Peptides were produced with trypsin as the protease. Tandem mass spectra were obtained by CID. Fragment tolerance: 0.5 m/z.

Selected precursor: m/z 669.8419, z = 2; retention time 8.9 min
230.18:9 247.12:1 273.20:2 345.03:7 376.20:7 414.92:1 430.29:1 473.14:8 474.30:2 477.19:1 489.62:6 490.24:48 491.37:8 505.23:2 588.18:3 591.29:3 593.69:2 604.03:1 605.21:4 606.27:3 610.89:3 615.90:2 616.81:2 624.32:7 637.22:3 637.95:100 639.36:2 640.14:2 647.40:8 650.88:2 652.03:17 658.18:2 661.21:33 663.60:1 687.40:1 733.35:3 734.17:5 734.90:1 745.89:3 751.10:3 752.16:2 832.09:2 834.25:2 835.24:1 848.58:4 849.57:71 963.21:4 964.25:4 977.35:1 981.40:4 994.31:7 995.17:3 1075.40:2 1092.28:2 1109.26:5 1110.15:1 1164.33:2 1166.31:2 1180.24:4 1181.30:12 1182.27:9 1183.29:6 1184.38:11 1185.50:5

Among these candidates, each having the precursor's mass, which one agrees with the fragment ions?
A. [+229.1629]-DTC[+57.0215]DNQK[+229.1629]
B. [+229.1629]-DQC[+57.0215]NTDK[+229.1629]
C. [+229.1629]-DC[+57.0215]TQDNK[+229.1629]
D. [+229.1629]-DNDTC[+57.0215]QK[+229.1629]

Answer: C

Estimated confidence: 0.99
Interpreted peaks: y1 +K[+229.1629] at 376.20, y2 +N at 490.24, y3 +D at 605.21, y4 +Q at 733.35, y5 +T at 834.25, y6 +C[+57.0215] at 994.31, b1 +[+229.1629]-D at 345.03, b2 +C[+57.0215] at 505.23, b4 +TQ at 734.17, b5 +D at 849.57, b6 +N at 963.21, y2-NH3 at 473.14, p-H2O 2+ at 661.21, y2-NH3 iso1 at 474.30, y2 iso1 at 491.37, y5 iso1 at 835.24, y6 iso1 at 995.17